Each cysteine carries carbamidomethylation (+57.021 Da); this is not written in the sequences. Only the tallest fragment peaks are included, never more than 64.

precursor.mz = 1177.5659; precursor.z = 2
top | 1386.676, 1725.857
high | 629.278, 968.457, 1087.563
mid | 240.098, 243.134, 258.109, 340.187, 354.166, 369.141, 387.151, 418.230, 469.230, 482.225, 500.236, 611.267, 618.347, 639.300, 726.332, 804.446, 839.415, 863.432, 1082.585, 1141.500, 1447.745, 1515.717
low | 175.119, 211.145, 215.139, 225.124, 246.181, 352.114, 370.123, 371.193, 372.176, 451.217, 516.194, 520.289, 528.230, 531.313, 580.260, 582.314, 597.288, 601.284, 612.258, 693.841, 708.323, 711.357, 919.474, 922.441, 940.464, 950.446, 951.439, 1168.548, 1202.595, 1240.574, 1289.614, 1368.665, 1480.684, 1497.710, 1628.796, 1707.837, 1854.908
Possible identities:
1) EIEQEPLEPSDPADSVSLGDVK - 99%
PTMs: none
Chemical formula: C100H160N24O41
Monoisotopic mass: 2353.1173 Da
Share of listed intensity explained: 86%
Cleavages seen: 16 of 21
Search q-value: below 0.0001
Residues whose order the peaks leave open: E1-I2, P12-A13, S15-V16, G19-D20, V21-K22
Assignments: 211.145 -> internal-PL, 215.139 -> a(2), 225.124 -> b(2)-H2O, 240.098 -> internal-EQ-H2O, 243.134 -> b(2), 246.181 -> y(2), 258.109 -> internal-EQ, 340.187 -> internal-EPL, 354.166 -> b(3)-H2O, 369.141 -> internal-EQE-H2O, 371.193 -> internal-IEQ, 372.176 -> b(3), 387.151 -> internal-EQE, 418.230 -> y(4), 469.230 -> internal-EPLE, 482.225 -> b(4)-H2O, 500.236 -> b(4), 531.313 -> y(5), 601.284 -> a(5), 611.267 -> b(5)-H2O, 612.258 -> b(5)-NH3, 618.347 -> y(6), 629.278 -> b(5), 639.300 -> internal-PLEPSD, 693.841 -> y(14) 2+, 708.323 -> b(6)-H2O, 726.332 -> b(6), 804.446 -> y(8), 839.415 -> b(7), 863.432 -> y(17) 2+, 919.474 -> y(9), 940.464 -> a(8), 950.446 -> b(8)-H2O, 951.439 -> b(8)-NH3, 968.457 -> b(8), 1087.563 -> y(11), 1202.595 -> y(12), 1289.614 -> y(13), 1368.665 -> y(14)-H2O, 1386.676 -> y(14), 1497.710 -> y(15)-H2O, 1515.717 -> y(15), 1628.796 -> y(16), 1707.837 -> y(17)-H2O, 1725.857 -> y(17), 1854.908 -> y(18)

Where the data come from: The sample: organism: Synechococcus; treatment: cyanophage infection. The proteins underwent trypsin digestion. Instrument: Q Exactive, HCD.